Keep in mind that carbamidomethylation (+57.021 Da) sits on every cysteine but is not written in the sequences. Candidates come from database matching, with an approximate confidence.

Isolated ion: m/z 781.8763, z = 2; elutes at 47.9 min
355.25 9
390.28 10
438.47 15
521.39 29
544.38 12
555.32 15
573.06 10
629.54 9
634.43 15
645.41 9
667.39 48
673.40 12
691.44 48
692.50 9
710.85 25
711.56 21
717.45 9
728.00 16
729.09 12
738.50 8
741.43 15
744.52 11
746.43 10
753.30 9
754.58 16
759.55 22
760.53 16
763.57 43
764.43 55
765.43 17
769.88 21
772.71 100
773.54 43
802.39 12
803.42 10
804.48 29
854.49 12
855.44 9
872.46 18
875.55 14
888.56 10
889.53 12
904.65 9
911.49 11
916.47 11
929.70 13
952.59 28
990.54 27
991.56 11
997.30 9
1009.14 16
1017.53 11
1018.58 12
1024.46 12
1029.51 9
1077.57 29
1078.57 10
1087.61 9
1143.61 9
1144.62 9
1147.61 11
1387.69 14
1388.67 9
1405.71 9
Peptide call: EQDLSGELGLMQSR
ID confidence: near certain
Modifications: none; Chemical formula: C63H107N19O25S; Explained intensity: 39%; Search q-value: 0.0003; From protein: CBM20 domain-containing protein (CHLRE_09g394621v5, A0A2K3DEH1); Residues: 803-816; Neutral mass: 1561.738 Da
Interpreted peaks: y3 = 390.28; y4 = 521.39; y5 = 634.43; y6 = 691.44; y7 = 804.48; y9 = 990.54; y10 = 1077.57; y13^2 = 717.45; b8 = 872.46; y6-H2O = 673.40; y8-NH3 = 916.47; b3-H2O = 355.25; b5-H2O = 555.32; b7-H2O = 741.43; b8-H2O = 854.49; b9-H2O = 911.49; b10-H2O = 1024.46; p-H2O^2 = 772.71; y6 13C = 692.50; y9 13C = 991.56; y10 13C = 1078.57

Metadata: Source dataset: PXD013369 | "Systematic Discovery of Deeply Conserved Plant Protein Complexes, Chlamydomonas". Origin (species): Chlamydomonas reinhardtii. The sample: run type: fraction series; material: whole cells; fraction: 50. Protein digestion was performed with trypsin. Tandem mass spectra were obtained by CID. Fragment m/z values are accurate only to about 0.5.